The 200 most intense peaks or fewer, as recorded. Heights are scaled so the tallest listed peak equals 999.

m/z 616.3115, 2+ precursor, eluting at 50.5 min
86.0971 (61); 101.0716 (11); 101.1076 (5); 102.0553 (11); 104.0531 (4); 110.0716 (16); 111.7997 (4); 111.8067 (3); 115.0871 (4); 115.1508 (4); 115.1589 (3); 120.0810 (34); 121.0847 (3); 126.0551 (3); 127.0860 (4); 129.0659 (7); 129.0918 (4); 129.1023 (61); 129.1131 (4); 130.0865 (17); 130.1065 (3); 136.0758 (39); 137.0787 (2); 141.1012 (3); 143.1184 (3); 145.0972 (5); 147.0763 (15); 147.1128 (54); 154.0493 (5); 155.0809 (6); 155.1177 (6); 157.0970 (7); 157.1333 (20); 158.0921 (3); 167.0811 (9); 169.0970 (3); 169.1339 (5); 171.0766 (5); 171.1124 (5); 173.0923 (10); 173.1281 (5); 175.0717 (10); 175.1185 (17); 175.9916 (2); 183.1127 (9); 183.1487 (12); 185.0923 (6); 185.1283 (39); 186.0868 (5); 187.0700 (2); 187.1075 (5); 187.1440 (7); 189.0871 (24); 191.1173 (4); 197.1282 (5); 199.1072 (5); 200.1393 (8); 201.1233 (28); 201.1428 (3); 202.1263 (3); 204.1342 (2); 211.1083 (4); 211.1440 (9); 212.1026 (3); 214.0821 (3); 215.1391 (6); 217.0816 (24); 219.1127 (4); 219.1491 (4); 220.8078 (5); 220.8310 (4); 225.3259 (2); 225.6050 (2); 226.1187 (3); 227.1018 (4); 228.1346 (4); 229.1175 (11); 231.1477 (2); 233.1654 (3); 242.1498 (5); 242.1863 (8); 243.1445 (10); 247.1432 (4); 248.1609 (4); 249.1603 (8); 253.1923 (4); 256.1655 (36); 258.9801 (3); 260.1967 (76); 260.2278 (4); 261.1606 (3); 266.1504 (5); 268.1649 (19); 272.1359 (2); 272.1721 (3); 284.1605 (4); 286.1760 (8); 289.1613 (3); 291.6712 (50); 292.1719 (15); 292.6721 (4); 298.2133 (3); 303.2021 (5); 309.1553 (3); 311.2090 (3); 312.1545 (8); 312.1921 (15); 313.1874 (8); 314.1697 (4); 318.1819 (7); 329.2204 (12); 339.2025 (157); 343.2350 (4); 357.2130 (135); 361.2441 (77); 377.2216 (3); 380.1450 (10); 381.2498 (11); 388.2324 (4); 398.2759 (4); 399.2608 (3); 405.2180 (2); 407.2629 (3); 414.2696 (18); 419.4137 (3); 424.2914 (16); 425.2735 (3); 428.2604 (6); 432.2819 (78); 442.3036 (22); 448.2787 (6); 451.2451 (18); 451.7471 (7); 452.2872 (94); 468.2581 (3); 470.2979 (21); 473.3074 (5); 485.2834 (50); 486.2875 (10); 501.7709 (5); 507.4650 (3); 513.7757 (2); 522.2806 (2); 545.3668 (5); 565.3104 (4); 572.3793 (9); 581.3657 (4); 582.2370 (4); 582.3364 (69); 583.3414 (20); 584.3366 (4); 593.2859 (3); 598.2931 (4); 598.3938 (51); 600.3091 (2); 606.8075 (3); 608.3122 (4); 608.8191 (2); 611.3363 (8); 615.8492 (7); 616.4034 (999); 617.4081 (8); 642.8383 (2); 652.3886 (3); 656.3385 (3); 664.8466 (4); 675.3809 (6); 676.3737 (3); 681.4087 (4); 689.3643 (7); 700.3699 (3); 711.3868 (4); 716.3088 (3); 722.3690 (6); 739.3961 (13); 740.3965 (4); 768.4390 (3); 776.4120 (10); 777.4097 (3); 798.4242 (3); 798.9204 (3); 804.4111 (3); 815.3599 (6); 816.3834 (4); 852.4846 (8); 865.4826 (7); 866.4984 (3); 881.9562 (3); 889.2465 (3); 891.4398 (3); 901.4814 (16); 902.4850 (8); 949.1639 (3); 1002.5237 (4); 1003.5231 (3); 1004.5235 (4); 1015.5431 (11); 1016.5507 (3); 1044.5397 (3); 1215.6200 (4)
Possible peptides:
  SEYLQYSLTK, high
Chemical formula: C56H86N12O19
Calculated monoisotopic mass: 1230.6132 Da
Backbone bonds with an ion: 8 of 9
Species: Homo sapiens
Measured neutral mass: 1230.608 Da
Fragment assignments: 86.0971 = immonium L/I, 101.0716 = immonium Q, 101.1076 = immonium K, 102.0553 = immonium E, 129.1023 = y1-H2O, 130.0865 = y1-NH3, 130.1065 = y1-H2O isotope, 136.0758 = immonium Y, 137.0787 = immonium Y isotope, 147.1128 = y1, 189.0871 = a2, 217.0816 = b2, 248.1609 = y2, 343.2350 = y3-H2O, 361.2441 = y3, 380.1450 = b3, 448.2787 = y4, 611.3363 = y5, 722.3690 = y6-NH3, 739.3961 = y6, 740.3965 = y6 isotope, 852.4846 = y7, 1015.5431 = y8, 1016.5507 = y8 isotope

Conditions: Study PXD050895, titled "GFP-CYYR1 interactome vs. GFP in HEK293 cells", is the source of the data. Sample origin: Homo sapiens. Digestion enzyme: trypsin. Acquired on Q Exactive HF-X with HCD.